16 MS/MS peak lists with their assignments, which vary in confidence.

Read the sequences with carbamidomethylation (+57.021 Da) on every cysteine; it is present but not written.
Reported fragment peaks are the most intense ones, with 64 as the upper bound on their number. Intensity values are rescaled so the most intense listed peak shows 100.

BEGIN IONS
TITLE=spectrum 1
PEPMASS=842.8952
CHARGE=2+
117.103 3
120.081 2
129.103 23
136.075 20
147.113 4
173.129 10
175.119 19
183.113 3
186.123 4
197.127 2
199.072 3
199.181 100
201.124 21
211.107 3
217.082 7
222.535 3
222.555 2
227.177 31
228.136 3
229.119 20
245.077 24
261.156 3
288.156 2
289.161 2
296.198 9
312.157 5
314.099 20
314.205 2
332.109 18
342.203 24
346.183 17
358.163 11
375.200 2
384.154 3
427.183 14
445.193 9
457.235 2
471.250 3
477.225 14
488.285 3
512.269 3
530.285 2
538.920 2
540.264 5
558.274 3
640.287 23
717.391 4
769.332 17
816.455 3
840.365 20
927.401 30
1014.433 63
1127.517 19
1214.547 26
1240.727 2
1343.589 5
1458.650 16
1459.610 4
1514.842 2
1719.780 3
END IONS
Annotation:
imm(Y)	136.075
int. SL-CO	173.129
y1	175.119
int. SL-H2O	183.113
int. ES-H2O	199.072
a2	199.181
int. SL	201.124
int. ES	217.082
b2	227.177
int. ID	229.119
int. DE	245.077
int. SLS	288.156
y2	289.161
int. DES-H2O	314.099
a3	314.205
int. DES	332.109
b3	342.203
y3	346.183
int. IDE	358.163
int. IDES	445.193
b4	471.250
y4	477.225
a5	530.285
b5-H2O	540.264
b5	558.274
y5	640.287
y6	769.332
y7	840.365
y8	927.401
y9	1014.433
y10	1127.517
y11	1214.547
y12	1343.589
Peptide: LIDESLSSAEYMGNR
ID confidence: 0.99
Other candidates: -
Monoisotopic mass: 1683.7774 Da | Order not fixed by the main ion series: none

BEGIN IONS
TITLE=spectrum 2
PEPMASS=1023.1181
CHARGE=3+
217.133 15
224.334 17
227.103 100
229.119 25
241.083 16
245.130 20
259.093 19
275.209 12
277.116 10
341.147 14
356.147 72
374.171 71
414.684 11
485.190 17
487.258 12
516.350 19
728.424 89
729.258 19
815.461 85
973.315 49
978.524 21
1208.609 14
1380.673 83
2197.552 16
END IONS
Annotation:
int. PF-CO	217.133
int. EP	227.103
b2	229.119
int. EE-H2O	241.083
int. PF	245.130
int. EE	259.093
y2	275.209
int. FE	277.116
int. PDQ	341.147
int. EPE	356.147
int. EPF	374.171
int. EPEE	485.190
int. PFEI	487.258
y4	516.350
y6	728.424
int. PEEEED	729.258
y7	815.461
y8	978.524
y10	1208.609
y12	1380.673
Peptide: VEPEEEEDDEPFEIGDETYSPDQIKK
ID confidence: 0.90
Other candidates: -
Monoisotopic mass: 3066.3353 Da | Order not fixed by the main ion series: V1-E2, P3-I14, G15-D16, E17-T18, P21-D22, Q23-I24

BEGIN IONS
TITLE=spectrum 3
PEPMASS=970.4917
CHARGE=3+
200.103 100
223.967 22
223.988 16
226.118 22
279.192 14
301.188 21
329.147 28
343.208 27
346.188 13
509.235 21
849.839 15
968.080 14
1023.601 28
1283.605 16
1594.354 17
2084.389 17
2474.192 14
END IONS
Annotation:
b2	200.103
int. PQ	226.118
b3	329.147
y3	343.208
int. PPQAD	509.235
y9	1023.601
Peptide: AQESQGGPQVQPGNPPQADVSQPLRPAR
ID confidence: 0.60
Other candidates: -

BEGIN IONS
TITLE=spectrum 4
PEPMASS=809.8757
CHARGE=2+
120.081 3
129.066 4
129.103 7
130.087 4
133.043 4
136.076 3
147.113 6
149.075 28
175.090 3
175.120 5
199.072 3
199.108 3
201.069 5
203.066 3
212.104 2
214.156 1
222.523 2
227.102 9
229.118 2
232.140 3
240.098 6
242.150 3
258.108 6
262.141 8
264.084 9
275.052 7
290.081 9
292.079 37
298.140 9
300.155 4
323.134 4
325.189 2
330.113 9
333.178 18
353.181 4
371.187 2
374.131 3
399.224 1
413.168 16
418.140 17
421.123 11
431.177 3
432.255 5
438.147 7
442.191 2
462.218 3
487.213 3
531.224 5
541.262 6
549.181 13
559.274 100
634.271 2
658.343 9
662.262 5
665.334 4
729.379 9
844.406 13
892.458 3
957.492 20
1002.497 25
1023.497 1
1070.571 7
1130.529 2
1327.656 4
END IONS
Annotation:
y1-H2O	129.103
y1-NH3	130.087
imm(C(cam))	133.043
y1	147.113
int. PE-CO	199.108
int. QI-CO	214.156
int. PE	227.102
int. LD	229.118
int. EQ-H2O	240.098
int. QI	242.150
int. EQ	258.108
y2	262.141
a2	264.084
int. CE	290.081
b2	292.079
int. PEA	298.140
int. LDA	300.155
y3	333.178
int. LDAV	399.224
int. PEAD	413.168
int. CEQ	418.140
b3	421.123
y4	462.218
int. CEQI	531.224
y5-H2O	541.262
b4	549.181
y5	559.274
a5	634.271
y6	658.343
b5	662.262
y7	729.379
y8	844.406
y9	957.492
y10	1070.571
Peptide: MCEQILDAVPEADK
ID confidence: 0.99
Other candidates: -
Monoisotopic mass: 1617.7378 Da | Order not fixed by the main ion series: M1-C2

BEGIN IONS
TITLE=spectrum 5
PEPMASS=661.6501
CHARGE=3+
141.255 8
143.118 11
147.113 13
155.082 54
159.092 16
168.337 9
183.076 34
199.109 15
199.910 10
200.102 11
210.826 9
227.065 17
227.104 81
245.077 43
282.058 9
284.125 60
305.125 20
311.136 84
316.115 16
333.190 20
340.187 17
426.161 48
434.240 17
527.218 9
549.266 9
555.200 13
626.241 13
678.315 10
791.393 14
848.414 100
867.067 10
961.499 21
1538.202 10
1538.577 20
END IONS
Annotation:
y1	147.113
a2	155.082
imm(W)	159.092
b2	183.076
int. PE-CO	199.109
int. AQ	200.102
int. DE-H2O	227.065
int. PE	227.104
int. DE	245.077
int. GPE	284.125
b3	311.136
int. DEA	316.115
y2	333.190
int. PEI	340.187
b4	426.161
y3	434.240
y4	549.266
b5	555.200
b6	626.241
y5	678.315
y6	791.393
y7	848.414
y8	961.499
Peptide: (-17.03)-QAQDEAGPEILGLEDTWK
ID confidence: 0.99
Other candidates: -
Monoisotopic mass: 1981.9269 Da | Order not fixed by the main ion series: Q1-A2, G7-I10

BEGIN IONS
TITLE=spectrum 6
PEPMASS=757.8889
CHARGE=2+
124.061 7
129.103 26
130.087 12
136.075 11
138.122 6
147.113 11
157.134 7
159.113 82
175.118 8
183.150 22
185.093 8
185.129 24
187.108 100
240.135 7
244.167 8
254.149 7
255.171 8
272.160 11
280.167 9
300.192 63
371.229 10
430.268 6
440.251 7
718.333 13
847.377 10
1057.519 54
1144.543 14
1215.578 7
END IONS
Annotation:
y1-H2O	129.103
y1-NH3	130.087
y1	147.113
int. LA-CO	157.134
a2	159.113
int. SP	185.093
int. LA	185.129
b2	187.108
int. LAS-H2O	254.149
int. LAS	272.160
b3	300.192
b4	371.229
b5-H2O	440.251
y8	718.333
y9	847.377
y11	1057.519
y12	1144.543
y13	1215.578
Peptide: SVLASPLEGGEAAADK
ID confidence: 0.90
Other candidates: -
Monoisotopic mass: 1513.7624 Da | Order not fixed by the main ion series: S1-V2, P6-L7, G9-D15

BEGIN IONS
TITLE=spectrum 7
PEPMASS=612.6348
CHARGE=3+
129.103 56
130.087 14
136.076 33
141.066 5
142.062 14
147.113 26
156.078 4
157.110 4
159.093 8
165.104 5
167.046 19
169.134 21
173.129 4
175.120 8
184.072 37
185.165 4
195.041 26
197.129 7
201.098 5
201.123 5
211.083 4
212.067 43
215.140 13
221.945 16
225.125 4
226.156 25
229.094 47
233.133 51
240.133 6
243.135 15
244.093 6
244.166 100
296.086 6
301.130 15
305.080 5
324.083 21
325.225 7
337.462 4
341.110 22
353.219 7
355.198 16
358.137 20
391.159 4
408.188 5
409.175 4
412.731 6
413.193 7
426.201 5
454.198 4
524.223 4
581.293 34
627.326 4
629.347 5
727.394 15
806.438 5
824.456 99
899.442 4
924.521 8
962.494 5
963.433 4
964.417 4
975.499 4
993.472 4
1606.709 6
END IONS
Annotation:
y1-H2O	129.103
y1-NH3	130.087
y1	147.113
a2	201.098
b2-H2O	211.083
b2-NH3	212.067
int. EL-CO	215.140
int. EL-H2O	225.125
y2-H2O	226.156
b2	229.094
int. EL	243.135
int. NE	244.093
y2	244.166
b3-NH3	341.110
y3-H2O	355.198
b3	358.137
y7^2	412.731
int. FQH	413.193
b4-NH3	454.198
int. PPKEE	581.293
y6	727.394
y7-H2O	806.438
y7	824.456
Peptide: NNELEFQHPPKEEPK
ID confidence: 0.90
Other candidates: -
Monoisotopic mass: 1834.8850 Da | Order not fixed by the main ion series: L4-H8, P10-E13

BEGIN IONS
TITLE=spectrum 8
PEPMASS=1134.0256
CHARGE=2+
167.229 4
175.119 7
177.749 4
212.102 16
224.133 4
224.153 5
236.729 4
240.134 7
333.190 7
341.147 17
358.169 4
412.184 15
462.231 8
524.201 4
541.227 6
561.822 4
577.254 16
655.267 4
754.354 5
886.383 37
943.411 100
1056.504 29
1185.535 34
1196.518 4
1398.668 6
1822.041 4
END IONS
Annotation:
y1	175.119
int. PN	212.102
b3-H2O	240.134
y3	333.190
int. PNE	341.147
int. APNE	412.184
y4	462.231
int. PNEAE	541.227
y5	577.254
int. PNEAEN	655.267
y8	886.383
y9	943.411
y10	1056.504
y11	1185.535
y13	1398.668
Peptide: LSGAPNEAENVEIGPPDDESAR
ID confidence: 0.90
Other candidates: -
Monoisotopic mass: 2266.0349 Da | Order not fixed by the main ion series: L1-E9, N10-V11, P15-D17, S20-A21

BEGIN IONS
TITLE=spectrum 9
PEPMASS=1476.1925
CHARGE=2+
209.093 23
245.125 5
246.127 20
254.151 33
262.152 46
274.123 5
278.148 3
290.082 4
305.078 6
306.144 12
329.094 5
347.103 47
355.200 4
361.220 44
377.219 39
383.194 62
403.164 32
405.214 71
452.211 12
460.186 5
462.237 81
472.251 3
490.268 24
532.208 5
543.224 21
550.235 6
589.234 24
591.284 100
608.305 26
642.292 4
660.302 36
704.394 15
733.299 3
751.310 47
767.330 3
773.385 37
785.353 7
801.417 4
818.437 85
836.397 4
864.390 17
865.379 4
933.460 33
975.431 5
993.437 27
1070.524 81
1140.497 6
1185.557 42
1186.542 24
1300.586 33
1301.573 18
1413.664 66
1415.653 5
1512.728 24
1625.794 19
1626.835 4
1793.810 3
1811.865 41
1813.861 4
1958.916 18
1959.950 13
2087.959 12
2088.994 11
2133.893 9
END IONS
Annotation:
b2	209.093
y2-NH3	245.125
int. CI-CO	246.127
int. PVG	254.151
y2	262.152
int. CI	274.123
a3	278.148
int. EC	290.082
b3	306.144
int. GEC-H2O	329.094
int. GEC	347.103
y3	361.220
a4	377.219
int. PVGE	383.194
int. ECI	403.164
b4	405.214
int. GECI	460.186
b5	462.237
y4-H2O	472.251
y4	490.268
int. ECIE	532.208
int. PVGEC	543.224
int. CIEF	550.235
b6	591.284
y6	704.394
b7-H2O	733.299
b7	751.310
y7-NH3	801.417
y7	818.437
a8	836.397
b8	864.390
y8	933.460
b9-H2O	975.431
b9	993.437
y9	1070.524
b10	1140.497
y10	1185.557
y11	1300.586
y12	1413.664
y13	1512.728
y14	1625.794
y16	1811.865
y17	1958.916
y18	2087.959
Peptide: (-17.03)-QPPVGECIEFGELVLDDHDNLTEVSR
ID confidence: 0.99
Other candidates: -
Monoisotopic mass: 2950.3655 Da | Order not fixed by the main ion series: Q1-P2, G11-E12, L21-T22, S25-R26

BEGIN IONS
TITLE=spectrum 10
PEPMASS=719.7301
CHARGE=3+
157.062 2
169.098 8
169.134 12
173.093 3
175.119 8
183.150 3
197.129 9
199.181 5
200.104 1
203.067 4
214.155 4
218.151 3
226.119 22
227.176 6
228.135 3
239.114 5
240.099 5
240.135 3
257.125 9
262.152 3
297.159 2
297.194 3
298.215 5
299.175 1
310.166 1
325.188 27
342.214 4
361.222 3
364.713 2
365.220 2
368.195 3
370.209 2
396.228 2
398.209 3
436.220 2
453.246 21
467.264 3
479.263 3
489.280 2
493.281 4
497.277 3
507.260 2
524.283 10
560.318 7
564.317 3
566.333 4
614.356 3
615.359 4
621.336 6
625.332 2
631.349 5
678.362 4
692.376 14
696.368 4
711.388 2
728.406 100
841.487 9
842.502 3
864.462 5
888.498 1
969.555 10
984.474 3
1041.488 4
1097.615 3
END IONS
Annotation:
int. AP	169.098
int. PV-CO	169.134
b2	173.093
y1	175.119
int. PV	197.129
int. QA	200.104
int. PQ	226.119
int. QV	228.135
int. APA	240.135
int. QQ	257.125
y2	262.152
int. APQ	297.159
int. VQA	299.175
int. PQV	325.188
y3	361.222
y7^2	364.713
int. PAPV	365.220
int. QAPA	368.195
a4	370.209
int. APQV	396.228
b4	398.209
int. PQVQ	453.246
int. QQLP	467.264
b5-H2O	479.263
y4	489.280
int. PAPVQ	493.281
b5	497.277
int. PQVQA	524.283
y5	560.318
int. PVQQL	566.333
int. PQVQAP	621.336
b6	625.332
y6	631.349
b7-H2O	678.362
b7	696.368
y7-NH3	711.388
y7	728.406
y8	841.487
b9	864.462
y9	969.555
y10	1097.615
Peptide: TAPQVQAPAPVQQLPAAQVSR
ID confidence: 0.99
Other candidates: -
Monoisotopic mass: 2156.1702 Da | Order not fixed by the main ion series: T1-A2, P3-Q4, P8-A9, P10-V11

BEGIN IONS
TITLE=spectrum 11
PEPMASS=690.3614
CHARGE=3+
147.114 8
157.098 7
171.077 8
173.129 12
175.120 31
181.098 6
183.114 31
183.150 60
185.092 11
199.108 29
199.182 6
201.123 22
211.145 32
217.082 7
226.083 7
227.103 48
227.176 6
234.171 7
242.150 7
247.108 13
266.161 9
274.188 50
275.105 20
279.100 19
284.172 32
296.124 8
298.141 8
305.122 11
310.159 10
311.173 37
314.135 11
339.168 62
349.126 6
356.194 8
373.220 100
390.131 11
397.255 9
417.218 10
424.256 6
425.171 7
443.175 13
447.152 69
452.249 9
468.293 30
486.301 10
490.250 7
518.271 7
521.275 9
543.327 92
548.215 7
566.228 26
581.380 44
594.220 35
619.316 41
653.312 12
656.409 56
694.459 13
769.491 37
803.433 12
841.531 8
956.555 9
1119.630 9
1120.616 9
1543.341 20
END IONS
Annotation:
y1	147.114
a2	183.114
y2-H2O	266.161
y2	284.172
b3	298.141
y3	397.255
y4	468.293
y5	581.380
y6	694.459
y7	841.531
y8	956.555
y9	1119.630
Peptide: (-17.03)-QVSPESEPIYDFIIALHK
ID confidence: 0.90
Other candidates: -
Monoisotopic mass: 2068.0517 Da | Order not fixed by the main ion series: Q1-S3, P4-I9

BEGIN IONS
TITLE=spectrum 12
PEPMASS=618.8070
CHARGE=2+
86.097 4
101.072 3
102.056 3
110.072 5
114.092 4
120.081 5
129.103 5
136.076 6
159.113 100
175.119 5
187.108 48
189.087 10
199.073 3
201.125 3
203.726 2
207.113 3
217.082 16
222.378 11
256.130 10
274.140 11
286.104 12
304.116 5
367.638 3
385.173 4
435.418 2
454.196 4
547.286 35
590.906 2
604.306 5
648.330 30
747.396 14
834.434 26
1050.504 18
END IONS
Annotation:
imm(E)	102.056
a2	159.113
y1	175.119
b2	187.108
int. ST	189.087
int. SE-H2O	199.073
int. VT	201.125
int. SE	217.082
b3-H2O	256.130
b3	274.140
int. SES-H2O	286.104
int. SES	304.116
b4-H2O	385.173
y5	547.286
y6	648.330
y7	747.396
y8	834.434
y10	1050.504
Peptide: SVSESVTPSTSR
ID confidence: 0.99
Other candidates: -
Monoisotopic mass: 1235.5994 Da | Order not fixed by the main ion series: S1-V2, P8-S11

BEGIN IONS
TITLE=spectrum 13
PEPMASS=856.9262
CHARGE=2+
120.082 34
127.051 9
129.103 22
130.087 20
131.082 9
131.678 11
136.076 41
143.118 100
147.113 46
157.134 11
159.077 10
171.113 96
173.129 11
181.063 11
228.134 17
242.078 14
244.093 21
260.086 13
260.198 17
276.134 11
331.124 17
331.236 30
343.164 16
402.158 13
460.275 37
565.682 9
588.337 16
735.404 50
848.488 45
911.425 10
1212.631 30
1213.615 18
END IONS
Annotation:
imm(F)	120.082
y1-H2O	129.103
y1-NH3	130.087
int. SA-CO	131.082
imm(Y)	136.076
a2	143.118
y1	147.113
int. SA	159.077
b2	171.113
b3	228.134
int. GDS-H2O	242.078
int. AGD	244.093
int. GDS	260.086
y2	260.198
int. FQ	276.134
int. AGDS	331.124
y3	331.236
b4	343.164
y4	460.275
y5	588.337
y6	735.404
y7	848.488
y10	1212.631
Peptide: VAGDSASNYLFQEALK
ID confidence: 0.99
Other candidates: -
Monoisotopic mass: 1711.8417 Da | Order not fixed by the main ion series: V1-A2, S5-A6, S7-Y9

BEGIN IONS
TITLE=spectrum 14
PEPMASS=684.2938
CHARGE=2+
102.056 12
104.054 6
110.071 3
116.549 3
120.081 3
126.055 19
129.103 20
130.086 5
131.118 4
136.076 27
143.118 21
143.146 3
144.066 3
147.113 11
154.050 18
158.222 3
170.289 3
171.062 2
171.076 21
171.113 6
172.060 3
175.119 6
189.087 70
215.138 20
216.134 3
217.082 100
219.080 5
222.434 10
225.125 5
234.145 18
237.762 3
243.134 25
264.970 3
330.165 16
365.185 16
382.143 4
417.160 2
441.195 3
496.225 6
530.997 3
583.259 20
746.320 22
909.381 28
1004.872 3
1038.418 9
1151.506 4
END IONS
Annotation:
imm(E)	102.056
imm(M)	104.054
y1-H2O	129.103
y1-NH3	130.086
imm(Y)	136.076
y1	147.113
a2	189.087
int. EL-CO	215.138
y2-H2O	216.134
b2	217.082
int. SM	219.080
int. EL-H2O	225.125
y2	234.145
int. EL	243.134
b3	330.165
y3	365.185
int. YSM	382.143
b4-H2O	441.195
y4	496.225
y5	583.259
y6	746.320
y7	909.381
y8	1038.418
y9	1151.506
Peptide: SELEYYSMMSK
ID confidence: 0.99
Other candidates: -
Monoisotopic mass: 1366.5785 Da | Order not fixed by the main ion series: S1-E2

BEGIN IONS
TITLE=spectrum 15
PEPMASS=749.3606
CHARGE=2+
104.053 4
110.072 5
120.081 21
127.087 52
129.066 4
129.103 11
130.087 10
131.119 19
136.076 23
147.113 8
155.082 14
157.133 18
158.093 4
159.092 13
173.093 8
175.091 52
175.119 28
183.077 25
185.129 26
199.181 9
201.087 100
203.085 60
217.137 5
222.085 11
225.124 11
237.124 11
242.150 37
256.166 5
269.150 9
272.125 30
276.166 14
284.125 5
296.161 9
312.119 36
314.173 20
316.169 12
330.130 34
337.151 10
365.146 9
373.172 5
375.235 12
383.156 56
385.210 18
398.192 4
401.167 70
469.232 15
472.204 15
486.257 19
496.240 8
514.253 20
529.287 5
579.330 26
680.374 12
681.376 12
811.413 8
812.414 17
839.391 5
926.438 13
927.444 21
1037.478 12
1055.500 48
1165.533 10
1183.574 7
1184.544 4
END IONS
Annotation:
imm(M)	104.053
imm(F)	120.081
y1-NH3	158.093
a2	175.091
y1	175.119
b2	203.085
y2	276.166
b3	316.169
y3	375.235
y5	579.330
y6	680.374
y7	811.413
y8	926.438
y9-NH3	1037.478
y10-NH3	1165.533
Peptide: AMLQQDMTGFVTR
ID confidence: 0.99
Other candidates: -
Monoisotopic mass: 1496.7116 Da | Order not fixed by the main ion series: A1-M2, G9-F10

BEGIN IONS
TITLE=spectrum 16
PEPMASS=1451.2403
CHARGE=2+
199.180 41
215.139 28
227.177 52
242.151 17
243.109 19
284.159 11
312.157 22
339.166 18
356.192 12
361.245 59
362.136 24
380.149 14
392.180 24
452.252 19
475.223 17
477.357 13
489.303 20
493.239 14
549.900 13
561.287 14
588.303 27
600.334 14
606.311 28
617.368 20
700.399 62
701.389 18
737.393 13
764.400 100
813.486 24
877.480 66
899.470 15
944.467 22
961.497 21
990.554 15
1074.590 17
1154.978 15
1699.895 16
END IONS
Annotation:
a2	199.180
int. TL	215.139
b2	227.177
int. LQ	242.151
int. QN	243.109
int. LQN	356.192
y3	361.245
int. LYD	392.180
y4	489.303
b5-H2O	588.303
y5-NH3	600.334
b5	606.311
y5	617.368
y6-CH4SO	700.399
b6-H2O	701.389
y6	764.400
y7-CH4SO	813.486
y7	877.480
b8-NH3	944.467
b8	961.497
y8	990.554
b9	1074.590
Peptide: LLYDTLQNILM(+15.99)GYDNQIIM(+15.99)QQTLK
ID confidence: 0.90
Other candidates: -
Monoisotopic mass: 2900.4664 Da | Order not fixed by the main ion series: Y3-T5, L6-N8, L10-Q16, T22-K24

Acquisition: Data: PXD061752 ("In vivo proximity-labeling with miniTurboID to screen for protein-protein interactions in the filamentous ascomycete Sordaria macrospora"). Taxonomy: Sordaria macrospora. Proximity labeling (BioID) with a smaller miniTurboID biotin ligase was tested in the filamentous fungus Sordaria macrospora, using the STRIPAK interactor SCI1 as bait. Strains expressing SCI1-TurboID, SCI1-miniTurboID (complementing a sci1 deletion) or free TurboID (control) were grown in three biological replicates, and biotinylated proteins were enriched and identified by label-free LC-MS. Digestion of the proteins employed trypsin. Measurements were performed with Q Exactive HF as the instrument. Fragment m/z values are singly charged equivalents where a charge could be assigned, and as recorded otherwise.